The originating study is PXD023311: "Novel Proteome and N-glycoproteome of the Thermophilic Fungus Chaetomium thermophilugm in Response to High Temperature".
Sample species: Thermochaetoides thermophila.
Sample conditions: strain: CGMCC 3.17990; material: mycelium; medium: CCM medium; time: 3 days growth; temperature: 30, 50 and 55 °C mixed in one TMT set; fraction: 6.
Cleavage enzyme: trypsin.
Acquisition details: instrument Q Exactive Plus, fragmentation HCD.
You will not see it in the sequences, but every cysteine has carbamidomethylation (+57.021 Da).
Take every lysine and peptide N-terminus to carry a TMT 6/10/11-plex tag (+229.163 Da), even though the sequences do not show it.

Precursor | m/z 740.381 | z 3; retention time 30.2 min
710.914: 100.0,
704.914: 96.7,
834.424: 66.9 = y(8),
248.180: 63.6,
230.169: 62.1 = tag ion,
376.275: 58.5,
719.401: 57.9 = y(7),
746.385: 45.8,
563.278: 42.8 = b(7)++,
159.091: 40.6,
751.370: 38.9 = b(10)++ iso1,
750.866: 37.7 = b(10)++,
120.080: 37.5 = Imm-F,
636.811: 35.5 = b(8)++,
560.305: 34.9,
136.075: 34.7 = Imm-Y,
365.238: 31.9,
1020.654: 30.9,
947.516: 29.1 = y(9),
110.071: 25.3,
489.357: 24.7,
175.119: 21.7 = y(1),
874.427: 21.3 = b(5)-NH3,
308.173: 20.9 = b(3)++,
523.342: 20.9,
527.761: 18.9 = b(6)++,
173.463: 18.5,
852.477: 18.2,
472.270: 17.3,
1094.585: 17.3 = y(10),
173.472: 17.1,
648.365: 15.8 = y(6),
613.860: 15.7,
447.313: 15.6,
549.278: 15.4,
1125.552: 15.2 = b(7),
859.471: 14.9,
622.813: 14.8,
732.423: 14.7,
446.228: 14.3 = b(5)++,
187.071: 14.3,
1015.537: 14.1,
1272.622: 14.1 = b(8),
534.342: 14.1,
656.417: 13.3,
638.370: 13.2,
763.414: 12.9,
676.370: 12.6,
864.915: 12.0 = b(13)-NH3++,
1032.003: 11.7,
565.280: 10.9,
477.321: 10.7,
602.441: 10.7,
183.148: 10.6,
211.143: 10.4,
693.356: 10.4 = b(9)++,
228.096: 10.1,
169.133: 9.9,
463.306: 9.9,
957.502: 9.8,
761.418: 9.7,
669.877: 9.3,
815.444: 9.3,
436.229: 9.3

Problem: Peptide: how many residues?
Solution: 17 residues.

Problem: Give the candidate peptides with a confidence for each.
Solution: NRDFEYAFIDASSVISR - high, 99%

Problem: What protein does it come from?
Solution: EKC/KEOPS complex subunit CGI121 (CTHT_0074650, G0SI63, Chaetomium thermophilum), residues 39 to 55.